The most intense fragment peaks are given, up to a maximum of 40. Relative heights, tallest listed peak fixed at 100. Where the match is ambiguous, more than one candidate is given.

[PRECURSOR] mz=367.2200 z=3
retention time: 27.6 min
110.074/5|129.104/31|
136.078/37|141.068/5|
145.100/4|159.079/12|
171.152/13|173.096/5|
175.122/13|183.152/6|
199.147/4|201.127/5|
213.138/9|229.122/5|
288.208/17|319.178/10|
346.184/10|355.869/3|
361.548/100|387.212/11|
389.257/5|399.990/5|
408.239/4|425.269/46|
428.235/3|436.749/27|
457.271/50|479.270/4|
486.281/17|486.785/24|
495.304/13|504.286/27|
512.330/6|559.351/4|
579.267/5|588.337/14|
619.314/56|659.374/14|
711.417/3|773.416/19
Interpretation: KVVNAYHLR
Confidence: very strong
Modified residues: none | Elemental formula: C50H82N16O12 | Calculated monoisotopic mass: 1098.6298 Da | Backbone bonds with an ion: 8 of 8 | Observed mass: 1098.638 Da | Order not shown by the fragments: none
Peaks accounted for:
- y1, 175.12
- y2, 288.21
- y3, 425.27
- y3++, 213.14
- y4, 588.34
- y5, 659.37
- y6, 773.42
- y6++, 387.21
- y7++, 436.75
- y8++, 486.28
- b5, 512.33
- y3-NH3, 408.24
- y7-NH3++, 428.24
- b5-NH3, 495.30
- precursor-NH3+++, 361.55
- int(VV-CO), 171.15
- int(VV), 199.15
- immonium H, 110.07
- immonium Y, 136.08

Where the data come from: Sample from Homo sapiens. Peptides were fragmented with HCD.